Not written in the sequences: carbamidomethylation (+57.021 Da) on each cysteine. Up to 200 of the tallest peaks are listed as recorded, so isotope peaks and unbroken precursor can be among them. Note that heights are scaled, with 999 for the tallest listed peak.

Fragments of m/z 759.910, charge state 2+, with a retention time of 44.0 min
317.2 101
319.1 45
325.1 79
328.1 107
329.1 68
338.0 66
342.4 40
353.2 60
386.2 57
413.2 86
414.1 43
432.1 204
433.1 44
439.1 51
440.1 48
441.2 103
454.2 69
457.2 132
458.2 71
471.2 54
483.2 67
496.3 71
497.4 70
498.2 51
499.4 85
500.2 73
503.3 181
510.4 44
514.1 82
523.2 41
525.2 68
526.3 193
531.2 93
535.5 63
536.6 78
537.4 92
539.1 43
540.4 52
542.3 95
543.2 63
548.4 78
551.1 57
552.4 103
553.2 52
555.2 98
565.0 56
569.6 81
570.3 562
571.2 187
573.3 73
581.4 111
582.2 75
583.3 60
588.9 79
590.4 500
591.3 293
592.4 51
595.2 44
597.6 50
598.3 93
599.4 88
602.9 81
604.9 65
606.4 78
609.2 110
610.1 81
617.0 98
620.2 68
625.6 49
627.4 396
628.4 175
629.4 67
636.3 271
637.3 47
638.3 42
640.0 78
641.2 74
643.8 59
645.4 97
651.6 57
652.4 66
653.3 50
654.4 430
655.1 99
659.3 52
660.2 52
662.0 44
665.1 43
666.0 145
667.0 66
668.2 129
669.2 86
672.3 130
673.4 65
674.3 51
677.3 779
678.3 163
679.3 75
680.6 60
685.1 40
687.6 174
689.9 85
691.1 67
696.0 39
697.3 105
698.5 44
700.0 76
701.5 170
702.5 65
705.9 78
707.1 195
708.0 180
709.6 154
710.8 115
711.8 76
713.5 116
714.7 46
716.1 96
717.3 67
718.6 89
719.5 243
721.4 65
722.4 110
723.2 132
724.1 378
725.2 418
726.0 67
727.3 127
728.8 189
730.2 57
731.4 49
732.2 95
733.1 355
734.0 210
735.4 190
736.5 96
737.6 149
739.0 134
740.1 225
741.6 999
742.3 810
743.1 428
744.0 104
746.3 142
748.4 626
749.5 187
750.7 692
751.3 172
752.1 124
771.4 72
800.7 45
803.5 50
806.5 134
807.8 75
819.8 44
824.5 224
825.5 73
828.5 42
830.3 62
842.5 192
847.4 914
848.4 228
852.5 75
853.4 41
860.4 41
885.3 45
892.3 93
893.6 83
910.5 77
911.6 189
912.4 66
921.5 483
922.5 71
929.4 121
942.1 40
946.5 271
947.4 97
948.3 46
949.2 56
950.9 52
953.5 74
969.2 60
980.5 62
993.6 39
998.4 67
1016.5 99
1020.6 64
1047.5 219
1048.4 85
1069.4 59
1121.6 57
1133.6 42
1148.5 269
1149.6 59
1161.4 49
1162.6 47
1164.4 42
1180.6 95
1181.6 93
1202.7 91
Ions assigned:
- y3, 317.2
- y4, 432.1
- y5, 503.3
- y6, 590.4
- y7, 677.3
- y8, 748.4
- y9, 847.4
- y10, 946.5
- y11, 1047.5
- y12, 1148.5
- b7, 672.3
- b8, 771.4
- b9, 842.5
- b11, 1016.5
- y7-H2O, 659.3
- y9-NH3, 830.3
- b4-H2O, 353.2
- b5-H2O, 454.2
- b6-H2O, 555.2
- b7-H2O, 654.4
- b9-H2O, 824.5
- b10-H2O, 911.6
- b10 or y10-NH3, 929.4
- p-H2O^2, 750.7
- y4 M+1, 433.1
- b7 M+1, 673.4
- y7 M+1, 678.3
- y8 M+1, 749.5
- b9-H2O M+1, 825.5
- y9 M+1, 848.4
- b10-H2O M+1, 912.4
- y10 M+1, 947.4
- y11 M+1, 1048.4
- y12 M+1, 1149.6
Likeliest peptide: LGTVTTVVASSADAAR [0.99]
Calculated monoisotopic mass: 1517.8049 Da | Intensity explained: 29% | Cleavages seen: 10 of 15 | Precursor neutral mass: 1517.805 Da | Stretches of unproven order: L1-V4, A14-R16

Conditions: The digest was prepared with trypsin. How were the ions fragmented? By CID. Expect fragment mass errors of up to 0.5 m/z.